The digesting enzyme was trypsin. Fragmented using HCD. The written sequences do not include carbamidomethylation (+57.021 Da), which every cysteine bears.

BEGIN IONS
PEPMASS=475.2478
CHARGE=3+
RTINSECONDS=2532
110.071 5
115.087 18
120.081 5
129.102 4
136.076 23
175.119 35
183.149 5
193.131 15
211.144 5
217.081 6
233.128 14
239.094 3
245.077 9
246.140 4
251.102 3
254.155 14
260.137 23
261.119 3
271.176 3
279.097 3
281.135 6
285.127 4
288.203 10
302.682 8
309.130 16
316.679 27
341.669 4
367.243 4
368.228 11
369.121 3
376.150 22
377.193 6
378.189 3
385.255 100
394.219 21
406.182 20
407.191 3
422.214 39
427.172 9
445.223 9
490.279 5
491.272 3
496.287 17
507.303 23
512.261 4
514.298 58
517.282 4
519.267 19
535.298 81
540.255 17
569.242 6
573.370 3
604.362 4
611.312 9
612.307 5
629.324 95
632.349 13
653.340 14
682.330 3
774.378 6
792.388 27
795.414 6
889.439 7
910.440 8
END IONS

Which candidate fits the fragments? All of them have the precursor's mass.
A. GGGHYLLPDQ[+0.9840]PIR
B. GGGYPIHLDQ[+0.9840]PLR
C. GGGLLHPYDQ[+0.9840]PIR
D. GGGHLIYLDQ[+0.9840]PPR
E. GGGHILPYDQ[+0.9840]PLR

E
How many b and y ions match? 9 for A, 10 for B, 14 for C, 6 for D and 16 for E.

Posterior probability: 99%
Ion assignments:
y(3): 385.255
y(5): 629.324
b(6): 535.298
y(4): 514.298
b(5): 422.214
y(1): 175.119
y(6): 792.388
b(7)²⁺: 316.679
a(6): 507.303
immonium Y: 136.076
internal PYD: 376.150
a(5): 394.219
y(4)-H2O: 496.287
b(4): 309.130
y(3)²⁺: 193.131
b(7): 632.349
y(3)-NH3: 368.228
y(2): 288.203
internal DQ[+0.9840]: 245.077
y(7)²⁺: 445.223
y(5)-H2O: 611.312
b(9): 910.440
y(7): 889.439
a(4): 281.135
b(8): 795.414
internal DQ[+0.9840]-CO: 217.081
y(6)-H2O: 774.378
internal LP-CO: 183.149
immonium H: 110.071
internal LP: 211.144
b(6)-H2O: 517.282
y(3)-H2O: 367.243
internal YD: 279.097
internal YD-CO: 251.102
y(2)-NH3: 271.176